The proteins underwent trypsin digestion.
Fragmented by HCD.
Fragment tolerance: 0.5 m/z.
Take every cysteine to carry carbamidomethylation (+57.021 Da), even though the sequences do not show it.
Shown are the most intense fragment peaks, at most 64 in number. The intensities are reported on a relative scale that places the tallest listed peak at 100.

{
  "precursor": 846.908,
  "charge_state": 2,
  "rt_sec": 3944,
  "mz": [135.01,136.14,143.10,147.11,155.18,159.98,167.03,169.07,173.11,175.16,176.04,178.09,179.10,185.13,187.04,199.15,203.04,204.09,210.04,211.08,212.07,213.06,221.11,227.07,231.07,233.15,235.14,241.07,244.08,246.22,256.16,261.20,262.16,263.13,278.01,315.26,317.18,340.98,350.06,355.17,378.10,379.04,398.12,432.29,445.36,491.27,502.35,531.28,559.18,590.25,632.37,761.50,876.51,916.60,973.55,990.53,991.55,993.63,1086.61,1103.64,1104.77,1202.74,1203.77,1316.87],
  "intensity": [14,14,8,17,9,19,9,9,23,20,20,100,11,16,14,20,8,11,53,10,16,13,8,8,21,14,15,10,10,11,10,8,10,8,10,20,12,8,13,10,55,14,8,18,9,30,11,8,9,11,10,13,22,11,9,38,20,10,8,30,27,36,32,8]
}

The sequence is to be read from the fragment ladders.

The neutral mass of the precursor (m/z 846.908, 2+) is 1691.801 Da.

The y series is read from the C-terminus and starts from water plus a proton (19.018):
y1 175.16: +156.14 = R
y3 432.29: +257.13 = possibly A + W, or C(+57.02) + P, or E + K/Q, or R + T
y4 531.28: +98.99 = V
y5 632.37: +101.09 = T
y6 761.50: +129.13 = E
y7 876.51: +115.01 = D
y8 990.53: +114.02 = N
y9 1103.64: +113.11 = L/I
y10 1202.74: +99.10 = V
Remainder from the last y ion to MH+: 490.07 = an unresolved gap

b ladder, starting at 1.007 for a proton, read from the N-terminus:
b2 231.07: +230.06 = possibly D + D, or E + T, or M + V
b3 378.10: +147.03 = F
b4 491.27: +113.17 = L/I
b5 590.25: +98.98 = V

The steps fix <gap 230.06>FLVLNDETV<gap 257.13>R, where a mass stands for residues that they leave open. L = Leu or Ile.

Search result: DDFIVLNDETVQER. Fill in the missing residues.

The gap of 230.06 is DD, calculated 230.054.
The gap of 257.13 is QE, calculated 257.101.
Calculated mass 1691.800 Da; observed 1691.801 Da.

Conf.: 0.99
Peak identities: 175.16 -> y1, 203.04 -> a2, 231.07 -> b2, 378.10 -> b3, 379.04 -> b3 M+1, 432.29 -> y3, 491.27 -> b4, 531.28 -> y4, 590.25 -> b5, 632.37 -> y5, 761.50 -> y6, 876.51 -> y7, 990.53 -> y8, 991.55 -> y8 M+1, 1086.61 -> y9-NH3, 1103.64 -> y9, 1202.74 -> y10, 1203.77 -> y10 M+1